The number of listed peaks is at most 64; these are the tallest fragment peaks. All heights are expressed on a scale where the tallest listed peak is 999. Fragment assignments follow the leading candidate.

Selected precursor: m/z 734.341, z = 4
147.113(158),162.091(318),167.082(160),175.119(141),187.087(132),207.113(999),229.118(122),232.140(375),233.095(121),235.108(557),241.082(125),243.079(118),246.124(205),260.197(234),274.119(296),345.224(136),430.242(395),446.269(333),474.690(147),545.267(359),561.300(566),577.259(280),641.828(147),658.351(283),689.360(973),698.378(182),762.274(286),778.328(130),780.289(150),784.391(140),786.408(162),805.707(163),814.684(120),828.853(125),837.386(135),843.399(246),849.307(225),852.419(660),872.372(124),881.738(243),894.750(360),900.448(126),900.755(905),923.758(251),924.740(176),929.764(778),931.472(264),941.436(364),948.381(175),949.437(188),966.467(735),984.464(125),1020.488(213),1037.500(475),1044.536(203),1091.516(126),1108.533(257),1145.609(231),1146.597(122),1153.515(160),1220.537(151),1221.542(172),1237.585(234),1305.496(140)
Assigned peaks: 147.113 is y1+, 207.113 is a2+, 229.118 is int. DL, 235.108 is b2+, 260.197 is y2+, 274.119 is b3-H2O+, 446.269 is y4+, 641.828 is y11++, 689.360 is y12-H2O++, 698.378 is y12++, 784.391 is y7+, 805.707 is y20+++, 843.399 is y21+++, 881.738 is y22+++, 900.755 is y23+++, 929.764 is y24+++, 931.472 is y8+, 1020.488 is y17-NH3++, 1044.536 is y9+, 1145.609 is y10+
Putative peptide: FSGDLDDQTC[Carbamidomethyl]REDLHTLFSNHGEIK
Assignment confidence: confident, 99%
Monoisotopic mass: 2933.3250 Da; Matched intensity: 42%; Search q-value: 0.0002; Protein match: Lupus La protein homolog (SSB, P10881); Organism: Bos taurus; Residues the ladder does not order: D6-D13, S19-H21, G22-E23
Probable second peptide in the scan: EMEENFSVEAANYQDTIGR, 3+, precursor 734.99. Ions: 175.119 is y1+, 232.140 is y2+, 345.224 is y3+, 561.300 is y5+, 780.289 is b6+, 852.419 is y7+, 966.467 is y8+, 1037.500 is y9+, 1108.533 is y10+, 1237.585 is y11+

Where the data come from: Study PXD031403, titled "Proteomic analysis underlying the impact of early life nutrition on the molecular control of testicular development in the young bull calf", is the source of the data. The sample under study is from Bos taurus. Conditions of this sample: material: testes parenchyma. Digestion of the proteins employed trypsin. MS/MS on Q Exactive, fragmentation by HCD.